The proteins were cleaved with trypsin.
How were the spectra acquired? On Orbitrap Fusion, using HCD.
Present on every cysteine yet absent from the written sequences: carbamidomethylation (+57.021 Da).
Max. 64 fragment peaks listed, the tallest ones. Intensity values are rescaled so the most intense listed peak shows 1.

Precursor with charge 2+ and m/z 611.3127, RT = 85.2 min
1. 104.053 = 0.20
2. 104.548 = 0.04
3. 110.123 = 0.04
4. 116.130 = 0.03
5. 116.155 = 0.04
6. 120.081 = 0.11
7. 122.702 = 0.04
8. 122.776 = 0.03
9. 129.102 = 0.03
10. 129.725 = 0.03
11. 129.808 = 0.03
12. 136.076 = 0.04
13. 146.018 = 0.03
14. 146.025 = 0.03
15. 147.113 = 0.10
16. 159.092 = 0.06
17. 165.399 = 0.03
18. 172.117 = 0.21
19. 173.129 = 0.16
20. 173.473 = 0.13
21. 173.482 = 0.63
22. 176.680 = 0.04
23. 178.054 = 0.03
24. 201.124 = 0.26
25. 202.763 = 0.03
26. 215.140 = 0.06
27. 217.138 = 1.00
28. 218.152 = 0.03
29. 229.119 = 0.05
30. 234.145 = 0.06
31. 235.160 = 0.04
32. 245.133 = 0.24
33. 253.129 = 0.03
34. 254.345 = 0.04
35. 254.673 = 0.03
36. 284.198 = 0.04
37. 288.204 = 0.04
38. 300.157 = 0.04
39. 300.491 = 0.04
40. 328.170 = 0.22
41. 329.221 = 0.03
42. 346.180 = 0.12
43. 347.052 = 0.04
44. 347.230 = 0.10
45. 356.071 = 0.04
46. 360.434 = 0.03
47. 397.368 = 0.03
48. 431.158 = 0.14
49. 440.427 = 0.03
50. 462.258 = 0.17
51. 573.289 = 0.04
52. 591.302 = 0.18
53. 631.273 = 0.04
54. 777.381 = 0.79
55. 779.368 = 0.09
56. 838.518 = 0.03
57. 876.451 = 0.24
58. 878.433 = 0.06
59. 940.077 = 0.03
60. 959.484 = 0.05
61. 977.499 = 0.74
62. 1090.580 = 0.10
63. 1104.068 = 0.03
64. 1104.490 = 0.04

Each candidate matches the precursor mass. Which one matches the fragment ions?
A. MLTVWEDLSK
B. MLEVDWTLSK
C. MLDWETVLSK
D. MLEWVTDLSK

A.

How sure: 99%
Assigned peaks: {"217.138": "a2+", "777.381": "y6+", "977.499": "y8+", "201.124": "int TV", "245.133": "b2+", "876.451": "y7+", "328.170": "b3-H2O+", "104.053": "imm. M", "591.302": "y5+", "462.258": "y4+", "173.129": "int TV-CO", "431.158": "int WED", "346.180": "b3+", "1090.580": "y9+", "147.113": "y1+", "347.230": "y3+", "159.092": "imm. W", "234.145": "y2+", "215.140": "int LT", "959.484": "y8-H2O+", "229.119": "int DL", "573.289": "y5-H2O+", "329.221": "y3-H2O+", "129.102": "y1-H2O+"}